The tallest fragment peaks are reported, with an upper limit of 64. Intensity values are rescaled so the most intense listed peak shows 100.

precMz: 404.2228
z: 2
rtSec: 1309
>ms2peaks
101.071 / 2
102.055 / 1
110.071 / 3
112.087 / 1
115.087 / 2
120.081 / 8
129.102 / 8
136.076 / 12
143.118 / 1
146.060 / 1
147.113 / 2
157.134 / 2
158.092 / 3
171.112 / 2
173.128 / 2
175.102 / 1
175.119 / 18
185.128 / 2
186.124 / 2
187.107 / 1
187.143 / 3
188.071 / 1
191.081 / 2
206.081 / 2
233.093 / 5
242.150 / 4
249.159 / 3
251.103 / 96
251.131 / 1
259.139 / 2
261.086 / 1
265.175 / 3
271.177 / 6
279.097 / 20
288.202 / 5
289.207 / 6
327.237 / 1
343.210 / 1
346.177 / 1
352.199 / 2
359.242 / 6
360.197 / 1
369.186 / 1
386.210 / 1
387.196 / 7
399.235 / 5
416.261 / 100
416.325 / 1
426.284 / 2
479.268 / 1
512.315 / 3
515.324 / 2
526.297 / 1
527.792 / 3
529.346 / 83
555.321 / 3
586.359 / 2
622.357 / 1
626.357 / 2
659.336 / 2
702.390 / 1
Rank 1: DYIGAIR
Confidence: very strong
Mods: none
Calculated monoisotopic mass: 806.4287 Da
Share of listed intensity explained: 79%
Bonds covered: 5 of 6
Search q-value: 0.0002
Protein: Tetratricopeptide TPR_2 repeat protein (Amuc_1943, B2UNP0)
Stretches of unproven order: D1-Y2
Assigned peaks: 416.261 y4; 251.103 a2; 529.346 y5; 279.097 b2; 175.119 y1; 136.076 Imm-Y; 271.177 y2-NH3; 359.242 y3; 399.235 y4-NH3; 288.202 y2; 242.150 int. IGA; 158.092 y1-NH3; 512.315 y5-NH3; 265.175 y5 2+; 157.134 int. AI-CO; 171.112 int. IG; 185.128 int. AI; 261.086 b2-H2O; 112.087 Imm-R-NH3; 143.118 int. IG-CO

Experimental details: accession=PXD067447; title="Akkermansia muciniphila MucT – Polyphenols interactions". This sample is of Akkermansia muciniphila ATCC BAA-835 origin. Sample details: strain: MucT (ATCC BAA-835); material: cells; medium: basal medium; treatment: vehicle control; time: 12 h. Protease for the digest: trypsin. Spectra from Orbitrap Exploris 480, fragmentation method HCD.